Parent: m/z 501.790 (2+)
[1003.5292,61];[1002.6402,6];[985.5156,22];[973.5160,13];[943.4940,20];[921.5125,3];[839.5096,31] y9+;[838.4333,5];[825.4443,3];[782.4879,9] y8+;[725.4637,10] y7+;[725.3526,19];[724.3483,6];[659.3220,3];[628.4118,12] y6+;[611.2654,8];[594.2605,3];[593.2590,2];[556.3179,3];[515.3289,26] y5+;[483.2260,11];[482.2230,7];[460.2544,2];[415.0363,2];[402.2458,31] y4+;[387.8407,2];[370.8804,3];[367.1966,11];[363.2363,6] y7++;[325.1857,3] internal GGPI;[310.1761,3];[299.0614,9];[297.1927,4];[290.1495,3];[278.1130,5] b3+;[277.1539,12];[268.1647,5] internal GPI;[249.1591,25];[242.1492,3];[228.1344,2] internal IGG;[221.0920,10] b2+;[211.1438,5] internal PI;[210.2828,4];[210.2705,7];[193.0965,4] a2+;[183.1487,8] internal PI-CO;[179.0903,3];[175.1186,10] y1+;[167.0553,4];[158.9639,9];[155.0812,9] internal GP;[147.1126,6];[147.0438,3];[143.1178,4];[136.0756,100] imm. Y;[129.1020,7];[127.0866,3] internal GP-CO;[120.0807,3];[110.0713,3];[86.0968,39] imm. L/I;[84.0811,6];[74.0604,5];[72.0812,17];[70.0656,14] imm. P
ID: YGGPIIGGIR (very strong)
Mods: none; Molecular formula: C46H75N13O12; Monoisotopic mass: 1001.5658 Da; Share of listed intensity explained: 49%; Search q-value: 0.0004; From protein: Multifunctional fusion protein (rpoA, A0A060HJ87); Position in protein: 547-556

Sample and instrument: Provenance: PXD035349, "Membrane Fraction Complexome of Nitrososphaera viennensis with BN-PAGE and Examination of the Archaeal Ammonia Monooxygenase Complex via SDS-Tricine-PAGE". Sample from Nitrososphaera viennensis EN76. Proteins were cut into peptides with trypsin. The measurements were made on Q Exactive HF. Fragment m/z values are singly charged equivalents where a charge could be assigned, and as recorded otherwise.